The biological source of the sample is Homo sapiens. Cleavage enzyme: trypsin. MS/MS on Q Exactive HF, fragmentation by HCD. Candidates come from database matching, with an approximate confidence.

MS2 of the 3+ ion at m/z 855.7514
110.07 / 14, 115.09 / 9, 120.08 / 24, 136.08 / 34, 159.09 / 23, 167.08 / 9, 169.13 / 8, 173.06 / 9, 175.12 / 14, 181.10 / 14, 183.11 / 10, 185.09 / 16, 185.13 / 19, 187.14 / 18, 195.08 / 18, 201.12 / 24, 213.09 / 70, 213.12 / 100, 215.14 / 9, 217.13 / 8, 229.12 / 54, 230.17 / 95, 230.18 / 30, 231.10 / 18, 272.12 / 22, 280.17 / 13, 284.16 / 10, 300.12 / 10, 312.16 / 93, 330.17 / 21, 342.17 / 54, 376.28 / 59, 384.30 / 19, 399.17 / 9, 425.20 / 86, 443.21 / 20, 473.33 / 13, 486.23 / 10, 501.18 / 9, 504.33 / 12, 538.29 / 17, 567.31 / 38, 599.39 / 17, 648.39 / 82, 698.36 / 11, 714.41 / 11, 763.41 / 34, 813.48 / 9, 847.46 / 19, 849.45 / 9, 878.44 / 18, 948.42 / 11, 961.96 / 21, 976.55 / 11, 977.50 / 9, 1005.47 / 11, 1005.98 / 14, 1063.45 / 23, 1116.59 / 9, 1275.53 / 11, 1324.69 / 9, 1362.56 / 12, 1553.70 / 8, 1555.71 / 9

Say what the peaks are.
b2 = 213.12; whole tag = 230.17; internal VET-H2O = 312.16; b4-H2O = 425.20; y4 = 648.39; internal PD = 213.09; y1 = 376.28; b3 = 342.17; internal VE = 229.12; y8²⁺ = 567.31; y5 = 763.41; internal LS = 201.12; imm F = 120.08; imm W = 159.09; y14²⁺ = 961.96; internal VET = 330.17; b4 = 443.21; a2 = 185.13; internal ET = 231.10; internal TL-CO = 187.14; y6 = 878.44; b5-H2O = 538.29; internal SP = 185.09; y15²⁺ M+1 = 1005.98; y2 = 504.33; y10²⁺ = 698.36; y15²⁺ = 1005.47; internal SPD = 300.12; internal DRVD = 486.23; internal LS-H2O = 183.11; y7 = 977.50; internal SP-H2O = 167.08; internal TL = 215.14; internal DG = 173.06; y8-NH3 = 1116.59; internal PDW = 399.17

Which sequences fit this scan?
[Acetyl]-AVETLSPDWEFDRVDDGSQK[TMT6plex] [almost certain]

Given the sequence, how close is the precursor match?
The m/z should be 855.7484 in theory, so the error is +3.5 ppm.

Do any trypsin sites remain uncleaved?
1 in total, after R13.

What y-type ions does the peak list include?
y1, y2, y4, y5, y6, y7, y8, y10, y14 and y15.